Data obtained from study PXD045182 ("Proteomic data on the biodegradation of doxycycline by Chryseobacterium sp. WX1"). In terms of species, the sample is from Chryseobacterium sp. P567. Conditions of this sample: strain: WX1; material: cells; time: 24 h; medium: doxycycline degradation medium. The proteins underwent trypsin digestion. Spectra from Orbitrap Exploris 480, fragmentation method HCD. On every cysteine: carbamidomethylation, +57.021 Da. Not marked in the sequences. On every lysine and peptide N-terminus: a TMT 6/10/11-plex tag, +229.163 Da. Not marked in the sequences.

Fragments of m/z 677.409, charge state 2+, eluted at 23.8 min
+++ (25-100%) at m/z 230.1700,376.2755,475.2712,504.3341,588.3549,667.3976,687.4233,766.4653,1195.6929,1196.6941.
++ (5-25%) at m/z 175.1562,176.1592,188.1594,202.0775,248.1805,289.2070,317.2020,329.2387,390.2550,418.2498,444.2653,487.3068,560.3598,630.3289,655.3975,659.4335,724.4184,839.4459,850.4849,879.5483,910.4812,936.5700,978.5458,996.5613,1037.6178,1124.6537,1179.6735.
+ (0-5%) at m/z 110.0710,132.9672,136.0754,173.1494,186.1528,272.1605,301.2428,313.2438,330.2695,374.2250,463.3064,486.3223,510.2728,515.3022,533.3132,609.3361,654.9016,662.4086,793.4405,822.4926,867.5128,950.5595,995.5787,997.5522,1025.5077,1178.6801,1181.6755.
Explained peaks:
136.08: imm. Y
230.17: tag ion
272.16: internal TGI
289.21: a1
317.20: b1
376.28: y1
390.26: a2
418.25: b2
475.27: b3
486.32: y2-H2O
487.31: y2-NH3
504.33: y2
560.36: a4
588.35: b4
667.40: y3
687.42: b5
766.47: y4
822.49: a6
850.48: b6
879.55: y5
936.57: y6
978.55: b7
1037.62: y7
Candidate peptides:
* STGIVYQK | 0.99
Modifications: only the fixed ones | Formula: C56[13C]8H106N12[15N]2O17 | Calculated mass: 1352.8069 Da | Intensity explained: 63% | Backbone bonds with an ion: 7 of 7 | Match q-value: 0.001 | Termini: one end was not made by the enzyme